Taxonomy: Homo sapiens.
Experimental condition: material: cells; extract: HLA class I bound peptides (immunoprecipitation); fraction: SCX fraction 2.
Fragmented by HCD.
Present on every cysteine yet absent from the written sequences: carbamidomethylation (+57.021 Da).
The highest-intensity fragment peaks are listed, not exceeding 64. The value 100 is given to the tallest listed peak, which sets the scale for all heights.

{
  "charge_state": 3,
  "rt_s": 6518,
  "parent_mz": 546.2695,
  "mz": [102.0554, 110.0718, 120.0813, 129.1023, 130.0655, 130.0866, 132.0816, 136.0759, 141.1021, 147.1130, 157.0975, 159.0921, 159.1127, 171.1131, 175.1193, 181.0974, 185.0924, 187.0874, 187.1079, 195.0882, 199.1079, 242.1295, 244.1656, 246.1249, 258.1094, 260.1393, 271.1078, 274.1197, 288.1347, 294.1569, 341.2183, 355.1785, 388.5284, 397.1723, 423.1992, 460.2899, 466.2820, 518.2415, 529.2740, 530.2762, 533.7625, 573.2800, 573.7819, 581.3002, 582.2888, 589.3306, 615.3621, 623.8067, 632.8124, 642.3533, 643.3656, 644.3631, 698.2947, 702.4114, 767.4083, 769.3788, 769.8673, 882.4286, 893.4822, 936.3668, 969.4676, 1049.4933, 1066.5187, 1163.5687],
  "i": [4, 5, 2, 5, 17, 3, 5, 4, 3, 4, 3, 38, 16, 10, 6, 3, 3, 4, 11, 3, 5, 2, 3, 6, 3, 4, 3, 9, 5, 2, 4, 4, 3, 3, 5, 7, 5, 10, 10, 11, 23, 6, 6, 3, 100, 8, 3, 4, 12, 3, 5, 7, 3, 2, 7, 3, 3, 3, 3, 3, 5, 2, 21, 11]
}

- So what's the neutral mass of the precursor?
  1635.787 Da, found by subtracting 1.00728 from the m/z and multiplying the difference by 3.

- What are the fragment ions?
  m/z 147.1130: y1 +K
m/z 466.2820: y3 +RY
m/z 581.3002: y4 +D
m/z 767.4083: y6 +SV
m/z 882.4286: y7 +D
m/z 969.4676: y8 +S
m/z 1066.5187: y9 +P
m/z 533.7625: y9^2
m/z 1163.5687: y10 +P
m/z 582.2888: y10^2
m/z 632.8124: y11^2 +T
m/z 187.1079: b2 +VS
m/z 129.1023: y1-H2O
m/z 130.0866: y1-NH3
m/z 1049.4933: y9-NH3
m/z 573.2800: y10-H2O^2
m/z 573.7819: y10-NH3^2
m/z 623.8067: y11-H2O^2
m/z 355.1785: b3-H2O
m/z 159.1127: a2
m/z 157.0975: internal PS-CO
m/z 171.1131: internal TP-CO
m/z 181.0974: internal TP-H2O
m/z 185.0924: internal PS
m/z 199.1079: internal TP
m/z 246.1249: internal SW-CO
m/z 260.1393: internal WT-CO
m/z 274.1197: internal SW
m/z 288.1347: internal WT
m/z 397.1723: internal PPSD
m/z 136.0759: imm. Y
m/z 159.0921: imm. W

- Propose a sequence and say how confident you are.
  1. VSWTPPSDSVDRYK: very high, 99%

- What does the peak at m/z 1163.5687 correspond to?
  The peak at m/z 1163.5687 is assigned to y10, which represents the last 10 residues (PPSDSVDRYK), charge 1+.

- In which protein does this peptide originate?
  Collagen alpha-1(XII) chain (COL12A1, Q99715), residues 1403 to 1416.

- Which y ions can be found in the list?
  y1, y3, y4, y6, y7, y8, y9, y10 and y11.